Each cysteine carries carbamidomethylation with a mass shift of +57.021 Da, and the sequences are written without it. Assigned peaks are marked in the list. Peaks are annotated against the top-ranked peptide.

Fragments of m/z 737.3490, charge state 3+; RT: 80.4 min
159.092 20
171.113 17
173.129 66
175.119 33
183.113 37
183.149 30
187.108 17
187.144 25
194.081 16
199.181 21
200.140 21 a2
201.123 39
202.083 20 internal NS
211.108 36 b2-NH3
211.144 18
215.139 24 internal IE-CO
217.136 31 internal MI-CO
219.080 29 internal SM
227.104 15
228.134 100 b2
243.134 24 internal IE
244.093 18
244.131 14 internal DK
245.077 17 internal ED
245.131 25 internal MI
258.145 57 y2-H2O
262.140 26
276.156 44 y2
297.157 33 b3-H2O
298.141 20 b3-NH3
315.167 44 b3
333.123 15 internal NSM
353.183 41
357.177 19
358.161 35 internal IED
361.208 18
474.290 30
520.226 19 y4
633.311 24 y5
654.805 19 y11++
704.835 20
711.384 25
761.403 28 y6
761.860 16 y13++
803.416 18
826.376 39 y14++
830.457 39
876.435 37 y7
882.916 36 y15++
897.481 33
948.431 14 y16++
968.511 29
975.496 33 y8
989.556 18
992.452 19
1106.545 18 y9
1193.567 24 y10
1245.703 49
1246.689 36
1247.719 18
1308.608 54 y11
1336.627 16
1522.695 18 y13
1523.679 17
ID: LNSMIEDVDSMVDKLEDEK
ID confidence: 99%
Mods: none | Monoisotopic mass: 2209.0130 Da | Precursor mass error: +5.5 ppm | Matched intensity: 53% | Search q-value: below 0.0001 | Neutral mass: 2209.025 Da

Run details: Digestion enzyme: trypsin. Fragment ions were generated by HCD.